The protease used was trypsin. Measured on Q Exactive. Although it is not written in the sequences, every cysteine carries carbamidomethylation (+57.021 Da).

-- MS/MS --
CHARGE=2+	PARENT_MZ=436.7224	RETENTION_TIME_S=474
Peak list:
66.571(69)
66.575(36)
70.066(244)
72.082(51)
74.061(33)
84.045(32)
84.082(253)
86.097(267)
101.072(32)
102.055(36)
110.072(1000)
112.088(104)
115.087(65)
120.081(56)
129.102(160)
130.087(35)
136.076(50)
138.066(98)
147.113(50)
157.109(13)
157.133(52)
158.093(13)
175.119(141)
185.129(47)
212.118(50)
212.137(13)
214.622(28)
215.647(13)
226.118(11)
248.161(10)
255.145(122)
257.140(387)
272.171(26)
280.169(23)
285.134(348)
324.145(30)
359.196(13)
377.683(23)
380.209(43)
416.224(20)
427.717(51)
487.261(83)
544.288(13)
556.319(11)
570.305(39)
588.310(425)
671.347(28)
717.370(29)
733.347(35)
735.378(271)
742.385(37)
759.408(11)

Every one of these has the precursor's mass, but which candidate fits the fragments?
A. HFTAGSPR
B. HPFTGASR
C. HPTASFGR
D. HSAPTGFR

Choice A (HFTAGSPR).

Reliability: firm, 99%
Matched peaks: 110.072 = imm. H, 588.310 = y6+, 257.140 = a2+, 285.134 = b2+, 735.378 = y7+, 70.066 = imm. P, 175.119 = y1+, 255.145 = y2-NH3+, 112.088 = imm. R-NH3, 487.261 = y5+, 120.081 = imm. F, 427.717 = parent-H2O++, 570.305 = y6-H2O+, 74.061 = imm. T, 717.370 = y7-H2O+, 272.171 = y2+, 416.224 = y4+, 158.093 = y1-NH3+, 157.109 = y1-H2O+